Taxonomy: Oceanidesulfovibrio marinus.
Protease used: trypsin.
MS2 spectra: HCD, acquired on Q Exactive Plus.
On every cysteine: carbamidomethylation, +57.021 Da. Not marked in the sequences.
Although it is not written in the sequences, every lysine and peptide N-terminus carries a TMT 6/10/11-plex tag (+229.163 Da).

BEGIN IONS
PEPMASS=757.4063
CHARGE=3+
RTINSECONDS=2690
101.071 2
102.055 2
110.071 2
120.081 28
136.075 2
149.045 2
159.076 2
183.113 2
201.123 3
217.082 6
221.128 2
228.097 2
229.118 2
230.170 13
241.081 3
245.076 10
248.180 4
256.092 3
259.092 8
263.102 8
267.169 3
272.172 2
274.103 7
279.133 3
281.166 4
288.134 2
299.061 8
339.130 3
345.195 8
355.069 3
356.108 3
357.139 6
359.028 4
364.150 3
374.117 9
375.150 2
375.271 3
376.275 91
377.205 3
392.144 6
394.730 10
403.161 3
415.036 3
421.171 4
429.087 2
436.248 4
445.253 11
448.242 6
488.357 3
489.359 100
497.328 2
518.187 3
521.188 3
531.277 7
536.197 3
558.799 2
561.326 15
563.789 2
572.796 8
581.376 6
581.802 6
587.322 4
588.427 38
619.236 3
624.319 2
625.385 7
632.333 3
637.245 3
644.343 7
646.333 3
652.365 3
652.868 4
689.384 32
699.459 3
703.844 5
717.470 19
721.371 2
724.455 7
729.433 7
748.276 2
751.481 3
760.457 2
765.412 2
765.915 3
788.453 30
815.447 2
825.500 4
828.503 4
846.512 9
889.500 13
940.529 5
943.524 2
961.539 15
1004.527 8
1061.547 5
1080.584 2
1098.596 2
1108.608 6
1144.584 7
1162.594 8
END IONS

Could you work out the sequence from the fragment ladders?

Precursor m/z 757.4063, charge 3+, neutral mass 2269.197 Da.

We read the y series from the C-terminus, starting from water plus a proton (19.018):
y1 376.275: +357.257 = K(+229.16)
y2 489.359: +113.084 = L/I
y3 588.427: +99.068 = V
y4 717.470: +129.043 = E
y5 846.512: +129.042 = E
y6 961.539: +115.027 = D
y7 1108.608: +147.069 = F
Step from the final y ion to the whole peptide (MH+): 1161.60 = a gap, not read here

From a start of one proton (1.007), the b ions read from the N-terminal end:
b1 377.205: +376.198 = M(+15.99) with the terminal +229.16
b2 448.242: +71.037 = A
b3 561.326: +113.084 = L/I
b4 689.384: +128.058 = Q
b5 788.453: +99.069 = V
b6 889.500: +101.047 = T
b7 1004.527: +115.027 = D
b8 1061.547: +57.020 = G
b9 1162.594: +101.047 = T

The matched peptide is M(ox)ALQVTDGTFDEEVLK, calculated mass 2269.192 Da. Note that the steps do not separate L from I.

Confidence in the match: confident
Labelled peaks:
101.07 Q immonium
102.06 E immonium
120.08 F immonium
159.08 int. GT
183.11 int. VT-H2O
201.12 int. VT
217.08 int. TD
229.12 int. EV
230.17 tag ion
241.08 int. EE-H2O
245.08 int. DE
256.09 int. TDG-H2O
259.09 int. EE
263.10 int. FD
274.10 int. TDG
356.11 int. DEE-H2O
364.15 int. TFD
374.12 int. DEE
375.15 int. TDGT
376.28 y1
377.21 b1
392.14 int. FDE
421.17 int. DGTF
448.24 b2
489.36 y2
497.33 b3-CH4SO
521.19 int. FDEE
561.33 b3
588.43 y3
625.39 b4-CH4SO
689.38 b4
699.46 y4-H2O
717.47 y4
724.46 b5-CH4SO
760.46 a5
788.45 b5
825.50 b6-CH4SO
828.50 y5-H2O
846.51 y5
889.50 b6
940.53 b7-CH4SO
943.52 y6-H2O
961.54 y6
1004.53 b7
1061.55 b8
1098.60 b9-CH4SO
1108.61 y7
1144.58 b9-H2O
1162.59 b9